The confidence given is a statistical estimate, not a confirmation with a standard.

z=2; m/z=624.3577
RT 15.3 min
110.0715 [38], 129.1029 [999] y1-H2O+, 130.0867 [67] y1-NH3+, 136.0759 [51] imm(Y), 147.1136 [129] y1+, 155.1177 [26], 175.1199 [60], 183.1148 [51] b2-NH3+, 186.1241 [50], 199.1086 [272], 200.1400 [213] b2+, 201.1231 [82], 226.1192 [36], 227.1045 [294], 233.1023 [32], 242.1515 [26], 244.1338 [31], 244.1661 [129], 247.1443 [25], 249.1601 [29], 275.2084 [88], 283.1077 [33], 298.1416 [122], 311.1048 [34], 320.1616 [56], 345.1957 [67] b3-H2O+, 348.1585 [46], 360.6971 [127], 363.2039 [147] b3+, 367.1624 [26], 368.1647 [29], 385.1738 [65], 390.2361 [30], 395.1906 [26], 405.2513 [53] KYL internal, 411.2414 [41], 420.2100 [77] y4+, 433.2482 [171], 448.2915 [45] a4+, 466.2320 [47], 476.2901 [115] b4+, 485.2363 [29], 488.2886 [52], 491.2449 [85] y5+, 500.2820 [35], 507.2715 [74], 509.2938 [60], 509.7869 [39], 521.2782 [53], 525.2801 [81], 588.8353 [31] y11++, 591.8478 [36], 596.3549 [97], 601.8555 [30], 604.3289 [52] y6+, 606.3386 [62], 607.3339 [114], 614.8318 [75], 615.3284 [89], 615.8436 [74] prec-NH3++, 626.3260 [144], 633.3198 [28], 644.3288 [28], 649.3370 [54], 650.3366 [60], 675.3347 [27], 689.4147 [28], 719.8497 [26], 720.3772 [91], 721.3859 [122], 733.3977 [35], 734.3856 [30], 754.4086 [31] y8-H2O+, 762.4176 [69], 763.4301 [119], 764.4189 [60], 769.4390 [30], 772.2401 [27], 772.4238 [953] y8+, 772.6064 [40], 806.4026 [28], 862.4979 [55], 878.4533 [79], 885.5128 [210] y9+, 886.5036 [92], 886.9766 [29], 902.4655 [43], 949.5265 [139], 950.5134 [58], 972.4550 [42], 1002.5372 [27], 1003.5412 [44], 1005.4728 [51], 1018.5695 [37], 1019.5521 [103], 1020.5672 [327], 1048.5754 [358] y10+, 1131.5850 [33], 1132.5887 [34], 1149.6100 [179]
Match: AKYLPALASGEK [near certain]
Modified residues: none | Theoretical neutral mass: 1246.6921 Da | Error: +7.0 ppm | Intensity explained: 41% | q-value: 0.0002 | From protein: Acyl-CoA dehydrogenase member 9, mitochondrial (DEACI_1578, A0A8S0VX65) | Location: 133-144 | Taxon: Acididesulfobacillus acetoxydans | Order taken from the database: P5-A6, S9-E11

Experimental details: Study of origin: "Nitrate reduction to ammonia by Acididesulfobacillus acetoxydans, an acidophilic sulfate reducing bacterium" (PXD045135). The sample was prepared from Acididesulfobacillus acetoxydans. The sample: strain: DSM 29876; material: cells; medium: anoxic basal medium with glycerol and yeast extract; time: mid-exponential phase; treatment: nitrate as electron acceptor (20 mM nitrate). The digestion used trypsin. Instrument: Orbitrap Exploris 480 (fragmentation by HCD).